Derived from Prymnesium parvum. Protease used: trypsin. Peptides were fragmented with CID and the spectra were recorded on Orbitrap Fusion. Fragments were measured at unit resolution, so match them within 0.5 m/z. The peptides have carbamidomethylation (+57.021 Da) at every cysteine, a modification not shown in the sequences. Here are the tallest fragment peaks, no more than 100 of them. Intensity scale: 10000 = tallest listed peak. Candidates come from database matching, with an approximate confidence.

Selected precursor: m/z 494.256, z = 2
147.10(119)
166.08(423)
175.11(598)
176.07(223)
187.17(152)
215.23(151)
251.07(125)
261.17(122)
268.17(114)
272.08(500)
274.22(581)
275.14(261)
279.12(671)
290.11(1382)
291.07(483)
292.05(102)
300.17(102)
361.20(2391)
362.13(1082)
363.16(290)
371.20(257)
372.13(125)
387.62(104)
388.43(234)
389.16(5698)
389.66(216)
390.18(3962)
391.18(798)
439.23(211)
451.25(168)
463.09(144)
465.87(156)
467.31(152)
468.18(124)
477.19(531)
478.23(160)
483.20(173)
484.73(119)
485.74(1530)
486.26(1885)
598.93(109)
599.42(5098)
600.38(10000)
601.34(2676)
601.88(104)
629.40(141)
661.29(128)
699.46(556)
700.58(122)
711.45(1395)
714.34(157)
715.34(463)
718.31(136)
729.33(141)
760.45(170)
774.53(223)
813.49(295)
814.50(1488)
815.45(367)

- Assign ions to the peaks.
    272.08 b3-H2O
  274.22 y2
  290.11 b3
  361.20 a4
  389.16 b4 or y3
  486.26 b5
  599.42 y5

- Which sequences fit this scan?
  1) SSDVPLDVR | very high, 99%

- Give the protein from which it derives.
  Inorganic diphosphatase (AB1Y20_015178, A0AB34JZM8), residues 616 to 624.

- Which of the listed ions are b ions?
  b3 and b5.